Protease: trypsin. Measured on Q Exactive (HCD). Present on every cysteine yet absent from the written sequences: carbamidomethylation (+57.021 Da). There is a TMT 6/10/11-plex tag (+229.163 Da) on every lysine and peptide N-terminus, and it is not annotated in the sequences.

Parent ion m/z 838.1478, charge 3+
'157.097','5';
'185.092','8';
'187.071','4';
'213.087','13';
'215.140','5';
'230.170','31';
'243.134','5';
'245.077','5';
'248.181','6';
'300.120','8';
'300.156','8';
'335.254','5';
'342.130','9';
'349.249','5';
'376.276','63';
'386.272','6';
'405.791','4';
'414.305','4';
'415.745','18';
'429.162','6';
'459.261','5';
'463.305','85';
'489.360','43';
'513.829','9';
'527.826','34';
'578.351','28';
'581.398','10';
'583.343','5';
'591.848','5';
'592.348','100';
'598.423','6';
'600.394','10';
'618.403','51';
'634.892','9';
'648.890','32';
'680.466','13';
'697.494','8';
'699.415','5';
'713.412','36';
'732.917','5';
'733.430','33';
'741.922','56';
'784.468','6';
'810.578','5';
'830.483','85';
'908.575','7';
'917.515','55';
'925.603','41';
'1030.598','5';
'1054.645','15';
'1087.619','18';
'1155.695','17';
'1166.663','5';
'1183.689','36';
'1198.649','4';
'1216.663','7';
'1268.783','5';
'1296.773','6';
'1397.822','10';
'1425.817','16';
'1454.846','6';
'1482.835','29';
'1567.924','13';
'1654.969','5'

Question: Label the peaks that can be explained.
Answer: 157.097 [internal SP-CO], 185.092 [internal SP], 187.071 [internal EG], 213.087 [internal PD], 215.140 [internal EL-CO], 230.170 [tag ion], 243.134 [internal EL], 245.077 [internal DE], 300.120 [internal SPD], 300.156 [internal LEG], 342.130 [internal PDE], 349.249 [b4^2], 376.276 [y1], 386.272 [b1], 405.791 [b5^2], 415.745 [y5^2], 429.162 [internal SPDE], 459.261 [y6^2], 463.305 [b6^2], 489.360 [y2], 527.826 [b7^2], 581.398 [b3-NH3], 583.343 [b8-H2O^2], 592.348 [b8^2], 598.423 [b3], 600.394 [y3-H2O], 618.403 [y3], 648.890 [b9^2], 680.466 [b4-NH3], 697.494 [b4], 713.412 [b10^2], 732.917 [b11-H2O^2], 733.430 [y4], 741.922 [b11^2], 810.578 [b5], 830.483 [y5], 908.575 [b6-NH3], 917.515 [y6], 925.603 [b6], 1030.598 [y7], 1054.645 [b7], 1087.619 [y8], 1155.695 [a8], 1166.663 [b8-NH3], 1183.689 [b8], 1198.649 [y9-H2O], 1216.663 [y9], 1268.783 [a9], 1296.773 [b9], 1397.822 [a10], 1425.817 [b10], 1454.846 [a11], 1482.835 [b11]

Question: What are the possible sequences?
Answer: RLVVLDEELEGISPDELK, 0.99

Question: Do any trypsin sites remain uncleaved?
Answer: 1 found, after R1.

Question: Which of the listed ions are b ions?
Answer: b1, b3, b4, b5, b6, b7, b8, b9, b10 and b11.

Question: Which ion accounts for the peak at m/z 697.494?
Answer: For m/z 697.494, the assignment is b4: the first 4 residues (RLVV), charge 1+.

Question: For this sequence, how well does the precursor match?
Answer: A theoretical m/z of 838.1473 puts the error at +0.6 ppm.